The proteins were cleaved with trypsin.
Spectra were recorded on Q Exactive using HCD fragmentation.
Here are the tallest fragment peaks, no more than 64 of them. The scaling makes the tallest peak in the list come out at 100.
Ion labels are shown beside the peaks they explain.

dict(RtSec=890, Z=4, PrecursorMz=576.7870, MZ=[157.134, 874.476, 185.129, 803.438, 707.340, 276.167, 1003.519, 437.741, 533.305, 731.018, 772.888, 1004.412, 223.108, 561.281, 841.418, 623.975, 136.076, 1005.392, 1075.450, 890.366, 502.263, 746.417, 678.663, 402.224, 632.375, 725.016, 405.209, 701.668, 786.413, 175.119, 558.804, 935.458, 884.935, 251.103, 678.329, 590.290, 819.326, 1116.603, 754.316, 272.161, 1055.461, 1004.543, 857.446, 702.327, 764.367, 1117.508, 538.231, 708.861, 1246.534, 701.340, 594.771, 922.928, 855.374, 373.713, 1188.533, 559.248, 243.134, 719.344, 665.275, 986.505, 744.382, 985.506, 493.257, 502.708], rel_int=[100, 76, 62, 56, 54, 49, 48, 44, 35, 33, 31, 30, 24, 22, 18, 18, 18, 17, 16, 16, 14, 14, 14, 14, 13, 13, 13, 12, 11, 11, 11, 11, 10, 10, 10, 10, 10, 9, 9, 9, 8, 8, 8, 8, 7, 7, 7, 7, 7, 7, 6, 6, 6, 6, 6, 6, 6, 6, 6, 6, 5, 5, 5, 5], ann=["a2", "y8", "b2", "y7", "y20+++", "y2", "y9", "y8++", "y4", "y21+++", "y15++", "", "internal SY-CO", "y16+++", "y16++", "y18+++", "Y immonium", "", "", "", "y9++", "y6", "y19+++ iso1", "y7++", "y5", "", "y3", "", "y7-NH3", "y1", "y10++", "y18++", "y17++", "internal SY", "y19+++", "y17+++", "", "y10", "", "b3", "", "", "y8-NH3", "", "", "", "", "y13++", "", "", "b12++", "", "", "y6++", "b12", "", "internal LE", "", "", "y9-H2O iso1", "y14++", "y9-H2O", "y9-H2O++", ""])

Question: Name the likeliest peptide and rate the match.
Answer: LASYTSHGADANLEAGNVKETR
Match probability: 0.99